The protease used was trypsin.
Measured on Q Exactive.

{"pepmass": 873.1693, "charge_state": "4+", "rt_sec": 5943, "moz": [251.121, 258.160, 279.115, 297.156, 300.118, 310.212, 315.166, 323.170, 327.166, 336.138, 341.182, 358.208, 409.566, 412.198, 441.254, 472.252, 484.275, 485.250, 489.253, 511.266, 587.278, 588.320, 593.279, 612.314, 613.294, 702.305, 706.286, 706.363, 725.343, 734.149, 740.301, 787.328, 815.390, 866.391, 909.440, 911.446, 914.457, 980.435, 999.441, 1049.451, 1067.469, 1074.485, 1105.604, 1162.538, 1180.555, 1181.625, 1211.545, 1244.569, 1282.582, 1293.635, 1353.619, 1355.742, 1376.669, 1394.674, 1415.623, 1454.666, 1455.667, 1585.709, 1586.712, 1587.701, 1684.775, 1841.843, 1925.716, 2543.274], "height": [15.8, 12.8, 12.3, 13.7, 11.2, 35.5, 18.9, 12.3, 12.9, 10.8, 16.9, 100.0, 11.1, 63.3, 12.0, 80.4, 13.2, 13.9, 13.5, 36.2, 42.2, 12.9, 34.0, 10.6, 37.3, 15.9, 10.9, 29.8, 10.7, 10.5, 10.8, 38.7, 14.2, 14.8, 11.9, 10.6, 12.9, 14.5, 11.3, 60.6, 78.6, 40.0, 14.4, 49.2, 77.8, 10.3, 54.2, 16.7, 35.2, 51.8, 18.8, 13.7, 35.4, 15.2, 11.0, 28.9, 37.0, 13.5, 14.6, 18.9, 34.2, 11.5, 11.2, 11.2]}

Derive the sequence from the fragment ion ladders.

The precursor has m/z 873.1693 and charge 4+, which gives a neutral mass of 3488.648 Da.

Here is the y series, read from the C-terminus and starting from water plus a proton (19.018):
y 358.208: +339.190 = unidentified residues
y 472.252: +114.044 = N
y 587.278: +115.026 = D
y 702.305: +115.027 = D
y 815.390: +113.085 = L/I
y 914.457: +99.067 = V
y 1074.485: +160.028 = C(+57.02)
y 1211.545: +137.060 = H
y 1282.582: +71.037 = A
y 1353.619: +71.037 = A
y 1454.666: +101.047 = T
y 1585.709: +131.043 = M
y 1684.775: +99.066 = V
MH+ - last y ion: 1804.88 = unidentified residues

b series, read from the N-terminus, starting from a proton (1.007):
b 593.279: +592.272 = unidentified residues
b 706.363: +113.084 = L/I
b 866.391: +160.028 = C(+57.02)
b 980.435: +114.044 = possibly N, or G + G
b 1067.469: +87.034 = S
b 1180.555: +113.086 = L/I
b 1293.635: +113.080 = L/I
b 1394.674: +101.039 = T

b 1394.674 plus y 1684.775 differs from the neutral mass plus two protons by 411.21 = unidentified residues

These steps get as far as <592.272>LC[Carbamidomethyl]<114.044>SLLT<411.21>VMTAAHC[Carbamidomethyl]VLDDN<339.190>, leaving the gaps open. L stands for leucine or isoleucine, which have the same mass.

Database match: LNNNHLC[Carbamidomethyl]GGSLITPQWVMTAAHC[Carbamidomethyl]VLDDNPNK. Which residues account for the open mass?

592.272: LNNNH, 592.272 by calculation
114.044: GG, 114.043 by calculation
411.21: PQW, 411.191 by calculation
339.190: PNK, 339.191 by calculation
Calculated mass 3488.639 Da; observed 3488.648 Da.

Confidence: near certain
Ion assignments: 315.166 internal GGSL, 327.166 internal TPQ, 341.182 y3-NH3, 358.208 y3, 412.198 internal PQW, 472.252 y4, 511.266 internal PQWV, 587.278 y5, 593.279 b5, 702.305 y6, 706.363 b6, 815.390 y7, 866.391 b7, 914.457 y8, 980.435 b9, 1049.451 b10-H2O, 1067.469 b10, 1074.485 y9, 1162.538 b11-H2O, 1180.555 b11, 1211.545 y10, 1282.582 y11, 1293.635 b12, 1353.619 y12, 1376.669 b13-H2O, 1394.674 b13, 1454.666 y13, 1455.667 y13 isotope, 1585.709 y14, 1586.712 y14 isotope, 1684.775 y15